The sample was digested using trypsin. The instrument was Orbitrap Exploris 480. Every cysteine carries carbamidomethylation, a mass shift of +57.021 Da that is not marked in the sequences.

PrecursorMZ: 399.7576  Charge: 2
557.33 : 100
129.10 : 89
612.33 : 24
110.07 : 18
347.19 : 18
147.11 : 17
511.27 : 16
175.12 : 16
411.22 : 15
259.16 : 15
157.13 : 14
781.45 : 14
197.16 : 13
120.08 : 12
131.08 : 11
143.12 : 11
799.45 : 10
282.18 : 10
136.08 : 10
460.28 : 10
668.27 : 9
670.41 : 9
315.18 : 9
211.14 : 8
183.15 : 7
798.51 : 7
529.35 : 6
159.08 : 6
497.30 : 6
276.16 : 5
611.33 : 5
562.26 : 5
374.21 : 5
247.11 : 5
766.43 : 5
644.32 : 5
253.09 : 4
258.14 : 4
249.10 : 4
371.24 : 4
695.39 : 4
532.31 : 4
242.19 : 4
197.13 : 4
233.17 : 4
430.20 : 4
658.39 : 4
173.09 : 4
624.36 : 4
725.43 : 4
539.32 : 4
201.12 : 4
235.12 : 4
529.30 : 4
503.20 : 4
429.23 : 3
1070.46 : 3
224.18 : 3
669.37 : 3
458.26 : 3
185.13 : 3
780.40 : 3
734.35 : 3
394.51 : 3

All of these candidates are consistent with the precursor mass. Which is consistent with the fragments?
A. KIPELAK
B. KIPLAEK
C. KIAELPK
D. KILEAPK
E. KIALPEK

B, i.e. KIPLAEK. Ion types: b and y; matched: 5 for A, 7 for B, 4 for C, 4 for D and 5 for E.

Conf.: 0.99
Peaks accounted for:
| m/z | ion |
|---|---|
| 129.10 | y1-H2O |
| 147.11 | y1 |
| 224.18 | b2-H2O |
| 242.19 | b2 |
| 258.14 | y2-H2O |
| 276.16 | y2 |
| 282.18 | int. PLA |
| 347.19 | y3 |
| 411.22 | int. PLAE |
| 460.28 | y4 |
| 539.32 | y5-H2O |
| 557.33 | y5 |
| 670.41 | y6 |
| 798.51 | p |